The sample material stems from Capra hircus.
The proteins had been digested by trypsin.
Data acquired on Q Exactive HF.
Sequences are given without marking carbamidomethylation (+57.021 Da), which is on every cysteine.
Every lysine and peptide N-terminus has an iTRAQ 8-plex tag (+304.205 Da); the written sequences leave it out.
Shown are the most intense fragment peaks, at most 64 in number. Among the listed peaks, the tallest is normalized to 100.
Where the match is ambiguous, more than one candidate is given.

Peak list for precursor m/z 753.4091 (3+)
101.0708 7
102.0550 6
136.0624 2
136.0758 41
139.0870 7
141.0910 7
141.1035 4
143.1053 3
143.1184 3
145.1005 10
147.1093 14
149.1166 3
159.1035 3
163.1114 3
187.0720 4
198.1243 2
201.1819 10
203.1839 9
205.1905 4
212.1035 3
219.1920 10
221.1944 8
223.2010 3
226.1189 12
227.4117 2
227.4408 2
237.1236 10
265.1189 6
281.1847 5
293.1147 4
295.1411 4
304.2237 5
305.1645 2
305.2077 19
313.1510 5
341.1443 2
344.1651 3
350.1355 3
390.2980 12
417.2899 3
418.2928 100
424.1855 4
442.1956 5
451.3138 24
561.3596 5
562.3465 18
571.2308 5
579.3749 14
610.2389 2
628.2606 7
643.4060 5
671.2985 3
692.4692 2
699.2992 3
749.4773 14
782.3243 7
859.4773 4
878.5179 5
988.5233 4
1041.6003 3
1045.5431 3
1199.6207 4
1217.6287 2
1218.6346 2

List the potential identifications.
{"IPQSEEGATYEGIQK": "99%"}

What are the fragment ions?
101.0708 Imm-Q | 102.0550 Imm-E | 136.0758 Imm-Y | 187.0720 EG internal | 198.1243 PQ-28 internal | 226.1189 PQ internal | 237.1236 TY-28 internal | 265.1189 TY internal | 293.1147 YE internal | 295.1411 PQS-18 internal | 313.1510 PQS internal | 350.1355 YEG internal | 390.2980 a1 | 418.2928 b1 | 451.3138 y1 | 562.3465 y2-17 | 571.2308 PQSEE internal | 579.3749 y2 | 643.4060 b3 | 692.4692 y3 | 749.4773 y4 | 859.4773 b5 | 878.5179 y5 | 988.5233 b6 | 1041.6003 y6 | 1045.5431 b7 | 1199.6207 b9-18 | 1217.6287 b9 | 1218.6346 b9 M+1

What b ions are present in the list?
b1, b3, b5, b6, b7 and b9.

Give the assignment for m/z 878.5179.
m/z 878.5179 is y5: the last 5 residues (EGIQK), charge 1+.